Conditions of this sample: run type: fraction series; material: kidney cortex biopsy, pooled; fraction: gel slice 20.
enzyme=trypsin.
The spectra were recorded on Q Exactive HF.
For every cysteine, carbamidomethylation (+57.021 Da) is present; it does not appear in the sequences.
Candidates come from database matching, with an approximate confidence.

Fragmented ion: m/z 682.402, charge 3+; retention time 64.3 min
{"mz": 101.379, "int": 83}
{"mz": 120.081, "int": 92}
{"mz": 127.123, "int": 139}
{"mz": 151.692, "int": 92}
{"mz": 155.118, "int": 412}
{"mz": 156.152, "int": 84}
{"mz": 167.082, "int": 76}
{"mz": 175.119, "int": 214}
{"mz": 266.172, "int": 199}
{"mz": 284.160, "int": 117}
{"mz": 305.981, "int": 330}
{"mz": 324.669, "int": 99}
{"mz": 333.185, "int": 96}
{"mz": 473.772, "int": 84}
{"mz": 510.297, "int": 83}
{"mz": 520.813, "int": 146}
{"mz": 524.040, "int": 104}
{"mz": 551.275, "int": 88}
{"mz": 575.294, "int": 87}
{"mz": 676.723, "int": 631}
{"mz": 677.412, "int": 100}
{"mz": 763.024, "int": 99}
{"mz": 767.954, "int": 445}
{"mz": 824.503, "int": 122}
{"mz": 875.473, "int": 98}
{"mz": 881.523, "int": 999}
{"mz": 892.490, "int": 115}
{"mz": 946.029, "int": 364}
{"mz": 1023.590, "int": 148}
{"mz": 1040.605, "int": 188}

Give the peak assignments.
127.123 (a1), 155.118 (b1), 175.119 (y1), 266.172 (y4²⁺), 284.160 (b2), 324.669 (b7-NH3²⁺), 333.185 (b7²⁺), 520.813 (y9²⁺), 551.275 (b6-NH3), 676.723 (precursor-NH3³⁺), 767.954 (y14²⁺), 824.503 (y15²⁺), 875.473 (b9-NH3), 881.523 (y17²⁺), 892.490 (b9), 946.029 (y18²⁺), 1023.590 (y9-NH3), 1040.605 (y9)

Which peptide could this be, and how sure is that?
#1 (+26)-KEGGLGPLNIPLLADVTRR | high

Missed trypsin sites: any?
Number missed: 2, directly after K1 and R18.

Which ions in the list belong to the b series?
b1, b2, b7 and b9.